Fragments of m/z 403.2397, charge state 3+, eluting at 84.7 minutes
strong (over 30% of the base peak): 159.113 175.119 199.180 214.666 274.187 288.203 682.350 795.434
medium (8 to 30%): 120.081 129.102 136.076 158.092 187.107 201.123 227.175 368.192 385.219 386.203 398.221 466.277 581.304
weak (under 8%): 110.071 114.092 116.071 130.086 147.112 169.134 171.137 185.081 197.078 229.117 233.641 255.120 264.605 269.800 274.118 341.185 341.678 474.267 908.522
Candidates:
#1 SVLLITDYKR (prob. 99%)
Molecular formula: C55H94N14O16 | Monoisotopic mass: 1206.6972 Da | Explained intensity: 53% | Backbone bonds with an ion: 7 of 9 | Protein match: DNA replication regulator family (NAMH_1213, B9LAE9)
Assigned peaks: 136.08 imm. Y, 158.09 y1-NH3, 159.11 a2, 175.12 y1, 187.11 b2, 199.18 int LL-CO, 227.18 int LL, 233.64 y3++, 341.68 y5++, 398.22 y6++, 466.28 y3, 581.30 y4, 682.35 y5, 795.43 y6, 908.52 y7

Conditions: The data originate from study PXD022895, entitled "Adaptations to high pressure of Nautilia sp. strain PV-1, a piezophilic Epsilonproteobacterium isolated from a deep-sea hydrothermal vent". Sample: Nautilia sp. PV-1. The study examines how hydrostatic pressure affects protein expression in a piezophilic, thermophilic, chemolithoautotrophic deep-sea vent bacterium. Cells were grown in a high-pressure continuous culture at high pressure (20 MPa) and low pressure, and in low-pressure batch culture, and compared by label-free spectral-counting proteomics with two biological and two technical replicates. Sample details: strain: PV-1; material: cells; genome: NZ_CP026530. The digestion used trypsin. Analysis was carried out on Q Exactive HF.